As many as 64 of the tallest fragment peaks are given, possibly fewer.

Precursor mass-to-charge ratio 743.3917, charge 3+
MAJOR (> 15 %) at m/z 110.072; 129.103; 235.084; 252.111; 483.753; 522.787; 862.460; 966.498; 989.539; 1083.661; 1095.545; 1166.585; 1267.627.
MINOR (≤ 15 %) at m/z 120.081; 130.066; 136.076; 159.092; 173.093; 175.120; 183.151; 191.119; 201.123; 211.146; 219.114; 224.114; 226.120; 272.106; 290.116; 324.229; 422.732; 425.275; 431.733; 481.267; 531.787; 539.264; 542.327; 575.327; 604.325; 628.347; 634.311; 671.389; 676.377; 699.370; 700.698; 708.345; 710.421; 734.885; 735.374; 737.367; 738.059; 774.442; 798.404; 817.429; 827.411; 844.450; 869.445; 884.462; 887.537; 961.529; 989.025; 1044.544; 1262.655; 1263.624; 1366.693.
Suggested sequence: NHPLLTWVTAEPAGHNAMLR (99%)
Mods: none | Calculated monoisotopic mass: 2227.1320 Da | Intensity explained: 71% | Organism: Acididesulfobacillus acetoxydans | Measured neutral mass: 2227.153 Da
Fragment assignments:
imm H: 110.072
imm W: 159.092
internal-TA: 173.093
y_1: 175.120
internal-PL-CO: 183.151
internal-VT: 201.123
internal-PL: 211.146
a_2: 224.114
internal-PAG: 226.120
b_2-NH3: 235.084
b_2: 252.111
internal-PLL: 324.229
b_7-H2O^2: 422.732
internal-PLLT: 425.275
b_7^2: 431.733
b_8^2: 481.267
y_9^2: 483.753
b_9-H2O^2: 522.787
b_9^2: 531.787
y_10-H2O^2: 539.264
b_5: 575.327
y_5: 604.325
y_12^2: 634.311
b_6: 676.377
internal-PLLTWV: 710.421
b_14-H2O^2: 735.374
y_7: 798.404
y_15^2: 827.411
b_7-H2O: 844.450
b_7: 862.460
y_8: 869.445
b_8: 961.529
y_9: 966.498
y_18^2: 989.025
y_10: 1095.545
y_11: 1166.585
b_11: 1262.655
y_12: 1267.627
y_13: 1366.693

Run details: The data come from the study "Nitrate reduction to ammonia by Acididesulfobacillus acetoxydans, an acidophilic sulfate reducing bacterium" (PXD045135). The sample was obtained from Acididesulfobacillus acetoxydans. The sample: strain: DSM 29876; material: cells; medium: anoxic basal medium with glycerol and yeast extract; time: mid-exponential phase; treatment: nitrate as electron acceptor (20 mM nitrate). Proteins were proteolysed with trypsin. How were the spectra acquired? On Orbitrap Exploris 480, using HCD.